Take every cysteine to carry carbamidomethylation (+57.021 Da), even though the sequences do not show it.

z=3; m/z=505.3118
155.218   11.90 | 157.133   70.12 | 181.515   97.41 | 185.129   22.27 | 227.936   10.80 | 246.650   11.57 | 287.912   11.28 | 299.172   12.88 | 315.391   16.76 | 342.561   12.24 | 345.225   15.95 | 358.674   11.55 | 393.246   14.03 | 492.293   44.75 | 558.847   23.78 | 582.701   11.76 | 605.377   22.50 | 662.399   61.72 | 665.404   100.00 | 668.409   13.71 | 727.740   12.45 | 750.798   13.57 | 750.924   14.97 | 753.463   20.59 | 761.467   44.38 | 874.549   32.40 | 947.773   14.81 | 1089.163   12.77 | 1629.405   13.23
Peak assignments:
a(2) 157.133
b(2) 185.129
y(4)^2+ 246.650
b(3) 299.172
y(3) 345.225
y(4) 492.293
y(10)^2+ 558.847
y(5) 605.377
y(6) 662.399
y(12)^2+ 665.404
b(7) 753.463
y(7) 761.467
y(8) 874.549
Peptide matches:
- AINVNKLVGLFGLR | almost certain, 99%
PTMs: none; Monoisotopic mass: 1512.9140 Da; Mass error: -0.3 ppm; Matched intensity: 62%; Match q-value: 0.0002; Protein: Ion transport domain-containing protein (CHLRE_10g444850v5, A0A2K3DAR0); Protein positions: 3635-3648; Measured neutral mass: 1512.914 Da; Order not shown by the fragments: A1-I2, N5-K6, G12-R14

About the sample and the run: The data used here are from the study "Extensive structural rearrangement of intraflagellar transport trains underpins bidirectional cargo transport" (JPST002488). Biological source: Chlamydomonas reinhardtii. Sample details: strain: CC-4422 (dhc1b-3, mt+); genotype: dhc1b-3 temperature-sensitive dynein-2 heavy chain mutant; material: cilia; treatment: 34 °C for 10 hours, in situ DSSO cross-linking; medium: Tris-acetate-phosphate (TAP); extract: DSSO cross-linked peptides, size exclusion chromatography fraction; fraction: SEC C4. Digestion enzyme: trypsin. The mass spectrometer used for acquisition was Orbitrap Eclipse.